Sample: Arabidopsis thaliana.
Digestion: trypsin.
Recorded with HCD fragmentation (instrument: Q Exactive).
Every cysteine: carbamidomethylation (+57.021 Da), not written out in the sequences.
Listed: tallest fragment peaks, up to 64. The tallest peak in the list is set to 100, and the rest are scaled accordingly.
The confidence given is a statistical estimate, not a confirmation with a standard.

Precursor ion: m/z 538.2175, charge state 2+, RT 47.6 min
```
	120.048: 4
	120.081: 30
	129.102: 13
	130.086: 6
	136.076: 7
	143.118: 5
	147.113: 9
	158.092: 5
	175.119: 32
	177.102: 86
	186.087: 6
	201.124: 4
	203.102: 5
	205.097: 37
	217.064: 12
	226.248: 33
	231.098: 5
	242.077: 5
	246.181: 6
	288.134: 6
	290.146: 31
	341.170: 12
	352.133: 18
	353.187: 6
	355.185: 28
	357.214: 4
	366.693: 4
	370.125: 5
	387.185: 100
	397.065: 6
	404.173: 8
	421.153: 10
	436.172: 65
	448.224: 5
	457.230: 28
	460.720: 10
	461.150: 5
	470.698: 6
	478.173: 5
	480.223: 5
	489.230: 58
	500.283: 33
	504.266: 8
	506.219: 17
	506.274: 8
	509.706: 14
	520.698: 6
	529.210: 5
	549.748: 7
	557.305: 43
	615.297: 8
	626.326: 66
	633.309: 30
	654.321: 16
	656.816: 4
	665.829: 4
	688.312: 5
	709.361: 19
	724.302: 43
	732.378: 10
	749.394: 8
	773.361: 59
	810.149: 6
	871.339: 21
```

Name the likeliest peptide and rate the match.
GFM(ox)S(ph)GPLDR
Estimated confidence: confident, 99%

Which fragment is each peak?
imm(F) (120.081) | y1-NH3 (158.092) | y1 (175.119) | a2 (177.102) | b2 (205.097) | b3-CH4SO (288.134) | y2 (290.146) | b3 (352.133) | y7-H3PO4++ (387.185) | y7-CH4SO++ (404.173) | b4-H3PO4 (421.153) | y7++ (436.172) | y8-H3PO4++ (460.720) | b5-H3PO4 (478.173) | parent-H3PO4++ (489.230) | y4 (500.283) | parent-CH4SO++ (506.219) | y8++ (509.706) | parent-H2O++ (529.210) | y5 (557.305) | y6-H3PO4 (626.326) | b7-H3PO4 (688.312) | y6 (724.302) | y7-H3PO4 (773.361) | y7 (871.339)

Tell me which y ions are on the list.
y1, y2, y4, y5, y6, y7 and y8.

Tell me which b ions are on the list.
b2 and b3.

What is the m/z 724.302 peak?
m/z 724.302: y6, the last 6 residues (SGPLDR), charge 1+.

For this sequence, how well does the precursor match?
The computed m/z is 538.2176; the error is therefore -0.1 ppm.